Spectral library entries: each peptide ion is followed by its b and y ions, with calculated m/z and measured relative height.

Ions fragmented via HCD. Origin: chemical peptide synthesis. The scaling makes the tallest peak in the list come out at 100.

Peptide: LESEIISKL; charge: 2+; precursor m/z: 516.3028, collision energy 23
132.102/4 y1
243.134/59 b2
260.197/5 y2
330.166/8 b3
347.229/13 y3
395.239/2 y7^2
450.755/10 b8^2
459.209/8 b4
459.761/1 y8^2
460.313/15 y4
572.293/10 b5
573.397/10 y5
685.377/7 b6
702.440/7 y6
772.409/4 b7
789.472/100 y7
900.504/8 b8
918.514/17 y8

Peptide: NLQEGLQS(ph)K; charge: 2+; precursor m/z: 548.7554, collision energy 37
147.113/93 y1
228.134/100 b2
314.111/33 y2
356.193/49 b3
442.170/8 y3
555.254/8 y4
612.275/48 y5
741.318/21 y6

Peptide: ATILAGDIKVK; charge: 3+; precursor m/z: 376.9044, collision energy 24
147.113/5 y1
173.092/30 b2
244.184/16 y4^2
246.181/4 y2
286.176/2 b3
301.697/2 y5^2
330.208/9 y6^2
365.727/38 y7^2
374.276/8 y3
399.260/2 b4
422.269/70 y8^2
478.811/31 y9^2
487.360/12 y4
529.334/9 y10^2
602.387/6 y5
659.409/51 y6
730.446/100 y7
843.530/29 y8

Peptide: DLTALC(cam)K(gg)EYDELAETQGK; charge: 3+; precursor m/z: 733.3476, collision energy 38
147.113/21 y1
204.134/57 y2
229.118/75 b2
330.166/32 b3
332.193/35 y3
401.203/16 b4
433.241/91 y4
514.287/9 b5
562.283/53 y5
633.320/100 y6
746.404/38 y7
875.447/22 y8
990.474/26 y9
1153.537/25 y10
1282.580/17 y11

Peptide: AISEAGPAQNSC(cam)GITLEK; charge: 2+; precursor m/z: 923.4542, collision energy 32
147.113/19 y1
185.128/35 b2
272.160/18 b3
276.155/27 y2
389.239/22 y3
401.203/13 b4
472.240/5 b5
490.287/59 y4
511.253/8 y9^2
529.262/6 b6
575.282/3 y10^2
603.371/6 y5
659.327/45 y12^2
660.393/30 y6
687.838/25 y13^2
697.352/6 b8
723.356/11 y14^2
820.423/27 y7
825.410/3 b9
831.394/2 y16^2
907.455/46 y8
1021.498/67 y9
1026.485/2 b11
1149.557/29 y10
1220.594/17 y11
1317.647/76 y12
1374.668/100 y13
1445.705/43 y14
1574.748/4 y15
1661.780/8 y16

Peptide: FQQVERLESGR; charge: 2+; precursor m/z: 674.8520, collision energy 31
175.119/33 y1
276.134/100 b2
319.172/100 y3
359.204/67 y6^2
1030.532/100 b8

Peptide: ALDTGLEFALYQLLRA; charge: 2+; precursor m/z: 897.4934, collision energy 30
185.128/19 b2
246.156/27 y2
300.155/41 b3
359.240/18 y3
401.203/30 b4
458.225/28 b5
472.324/24 y4
571.309/11 b6
600.383/36 y5
700.351/11 b7
763.446/71 y6
847.420/10 b8
876.530/78 y7
918.457/9 b9
947.567/85 y8
1094.636/100 y9
1223.678/90 y10
1336.762/24 y11
1393.784/26 y12

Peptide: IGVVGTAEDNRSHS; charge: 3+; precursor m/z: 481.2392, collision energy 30
106.050/2 y1
171.113/32 b2
243.109/6 y2
270.181/27 b3
300.646/5 y5^2
330.141/3 y3
369.250/2 b4
422.681/4 y7^2
458.199/15 y8^2
486.242/2 y4
508.723/20 y9^2
537.234/100 y10^2
586.768/82 y11^2
600.285/14 y5
636.302/12 y12^2
664.813/49 y13^2
715.312/14 y6
844.354/18 y7
915.391/17 y8
1016.439/6 y9
1073.461/19 y10
1172.529/4 y11

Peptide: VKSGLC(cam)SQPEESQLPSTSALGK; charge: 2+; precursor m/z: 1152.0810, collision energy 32
147.113/5 y1
204.134/19 y2
228.171/4 b2
315.203/2 b3
317.218/17 y3
388.255/11 y4
475.287/13 y5
485.308/3 b5
576.335/8 y6
608.287/2 b11^2
645.339/8 b6
663.367/4 y7
715.833/3 b13^2
732.371/4 b7
760.420/100 y8
772.375/3 b14^2
860.429/29 b8
873.504/14 y9
1001.563/2 y10
1086.525/5 b10
1088.595/11 y11
1102.547/3 y21^2
1215.567/5 b11
1217.637/5 y12
1302.599/3 b12
1346.680/3 y13
1430.658/6 b13
1443.733/46 y14
1543.742/20 b14
1658.823/4 y16
1727.827/2 b16
1818.854/3 y17

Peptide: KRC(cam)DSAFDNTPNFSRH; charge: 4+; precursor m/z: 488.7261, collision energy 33
156.077/44 y1
223.121/1 b3^2
253.130/6 y6^3
273.643/8 y4^2
280.634/19 b4^2
285.203/2 b2
312.178/8 y2
324.150/6 b5^2
330.664/4 y5^2
359.669/28 b6^2
379.191/60 y6^2
399.210/40 y3
412.191/2 y10^3
429.714/4 y7^2
433.203/31 b7^2
445.234/2 b3
490.716/100 b8^2
503.224/5 y13^3
544.249/4 y9^2
546.278/56 y4
547.738/53 b9^2
560.261/15 b4
598.262/17 b10^2
617.784/2 y10^2
647.293/6 b5
660.321/61 y5
703.810/3 b12^2
718.330/22 b6
757.374/88 y6
858.422/2 y7
865.398/7 b7
972.465/1 y8
980.425/10 b8
1094.468/3 b9

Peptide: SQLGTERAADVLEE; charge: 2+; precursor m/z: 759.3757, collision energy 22
148.060/18 y1
216.098/78 b2
277.103/100 y2
329.182/28 b3
386.203/5 b4
390.187/79 y3
487.251/3 b5
489.255/12 y4
515.252/26 b10^2
564.786/88 b11^2
604.282/8 y5
616.294/1 b6
621.328/55 b12^2
651.830/8 y12^2
675.320/3 y6
685.849/83 b13^2
772.395/4 b7
843.432/5 b8
902.458/3 y8
914.469/16 b9
1029.496/17 b10
1031.500/3 y9
1128.564/53 b11
1132.548/3 y10
1189.570/14 y11
1241.648/57 b12
1302.654/12 y12
1370.691/4 b13

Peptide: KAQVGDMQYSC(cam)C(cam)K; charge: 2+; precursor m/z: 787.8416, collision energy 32
147.113/11 y1
200.139/24 b2
307.143/46 y2
328.198/30 b3
427.266/19 b4
467.174/31 y3
554.206/53 y4
599.315/18 b6
717.269/37 y5
845.328/16 y6
858.414/14 b8
976.369/48 y7
1148.417/100 y9
1247.485/42 y10
1375.544/14 y11
1446.581/21 y12